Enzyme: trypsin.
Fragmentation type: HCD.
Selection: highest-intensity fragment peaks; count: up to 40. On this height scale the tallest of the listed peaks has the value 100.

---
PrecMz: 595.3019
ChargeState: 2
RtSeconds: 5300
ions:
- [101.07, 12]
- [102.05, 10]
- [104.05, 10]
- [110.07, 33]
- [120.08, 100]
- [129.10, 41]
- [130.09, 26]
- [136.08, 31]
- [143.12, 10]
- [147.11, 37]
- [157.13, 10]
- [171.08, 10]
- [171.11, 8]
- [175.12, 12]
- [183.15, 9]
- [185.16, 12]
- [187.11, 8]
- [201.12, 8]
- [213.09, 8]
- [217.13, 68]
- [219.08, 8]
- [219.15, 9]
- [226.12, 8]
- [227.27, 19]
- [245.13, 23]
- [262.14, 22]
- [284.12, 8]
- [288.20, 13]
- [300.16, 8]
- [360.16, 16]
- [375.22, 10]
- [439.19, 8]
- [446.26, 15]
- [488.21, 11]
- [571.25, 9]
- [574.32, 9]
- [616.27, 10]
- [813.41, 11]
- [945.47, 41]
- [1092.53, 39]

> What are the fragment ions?
101.07 -> Imm-Q; 120.08 -> Imm-F; 129.10 -> y1-H2O; 130.09 -> y1-NH3; 147.11 -> y1; 217.13 -> a2; 245.13 -> b2; 262.14 -> y2; 300.16 -> internal-ALD; 360.16 -> b3; 375.22 -> y3; 446.26 -> y4; 488.21 -> b4; 574.32 -> y5; 616.27 -> b5; 813.41 -> y7-NH3; 945.47 -> y8; 1092.53 -> y9

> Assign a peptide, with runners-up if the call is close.
PFDQQQALDK (90%)

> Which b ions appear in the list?
b2, b3, b4 and b5.

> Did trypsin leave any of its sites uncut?
No site was missed.